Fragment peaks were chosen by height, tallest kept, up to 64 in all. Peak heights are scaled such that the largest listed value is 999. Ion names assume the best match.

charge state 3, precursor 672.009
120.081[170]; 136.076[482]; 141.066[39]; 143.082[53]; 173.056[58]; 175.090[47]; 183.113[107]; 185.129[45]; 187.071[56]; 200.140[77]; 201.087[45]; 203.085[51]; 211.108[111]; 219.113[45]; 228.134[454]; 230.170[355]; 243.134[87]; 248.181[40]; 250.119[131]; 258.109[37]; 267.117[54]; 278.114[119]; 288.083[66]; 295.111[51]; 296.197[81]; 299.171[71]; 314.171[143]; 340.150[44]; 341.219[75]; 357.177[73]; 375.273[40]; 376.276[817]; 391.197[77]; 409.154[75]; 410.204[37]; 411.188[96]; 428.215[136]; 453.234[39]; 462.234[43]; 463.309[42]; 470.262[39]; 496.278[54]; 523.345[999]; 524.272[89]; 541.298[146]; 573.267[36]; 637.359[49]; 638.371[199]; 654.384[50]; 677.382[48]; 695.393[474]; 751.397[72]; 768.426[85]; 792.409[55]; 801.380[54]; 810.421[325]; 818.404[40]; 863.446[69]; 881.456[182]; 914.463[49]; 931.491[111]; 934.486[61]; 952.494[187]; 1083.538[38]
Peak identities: 120.081 immonium F, 136.076 immonium Y, 143.082 internal-AA, 173.056 internal-DG, 175.090 internal-MA-CO, 185.129 internal-AI, 187.071 internal-AD, 200.140 a2, 201.087 internal-EA, 203.085 internal-MA, 211.108 b2-NH3, 228.134 b2, 230.170 tag ion, 243.134 internal-LE, 250.119 internal-NY-CO, 258.109 internal-AAD, 267.117 internal-YM-CO, 278.114 internal-NY, 288.083 internal-DGD, 295.111 internal-YM, 299.171 internal-AIN, 314.171 internal-LEA, 341.219 b3, 357.177 internal-NLE, 376.276 y1, 391.197 internal-INY, 409.154 internal-NYM, 428.215 internal-NLEA, 453.234 b4-NH3, 462.234 internal-AINY, 470.262 b4, 523.345 y2, 524.272 b5-NH3, 541.298 b5, 637.359 b6-NH3, 638.371 y3, 654.384 b6, 677.382 y4-H2O, 695.393 y4, 751.397 b7-NH3, 768.426 b7, 792.409 y5-H2O, 810.421 y5, 863.446 y6-H2O, 881.456 y6, 914.463 b8-NH3, 931.491 b8, 934.486 y7-H2O, 952.494 y7, 1083.538 y8
Plausible peptides:
1. LNLEAINYMAADGDFK[TMT6plex] (confidence 0.99)
Chemical formula: C87[13C]4H141N20[15N]O28S
Calculated mass: 2013.0080 Da
Cleavages seen: 14 of 15
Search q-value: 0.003
Neutral mass: 2013.005 Da
Order not fixed by the main ion series: L1-N2

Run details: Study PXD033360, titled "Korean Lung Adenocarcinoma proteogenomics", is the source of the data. Source species: Homo sapiens. Experimental condition: material: lung tissue; clinical group: never-smoker lung adenocarcinoma without EGFR or ALK alteration; extract: tryptic peptides, high-pH reversed-phase fraction, global proteome; fraction: 8. The enzyme used for digestion was trypsin. Peptides were fragmented with HCD and the spectra were recorded on Q Exactive.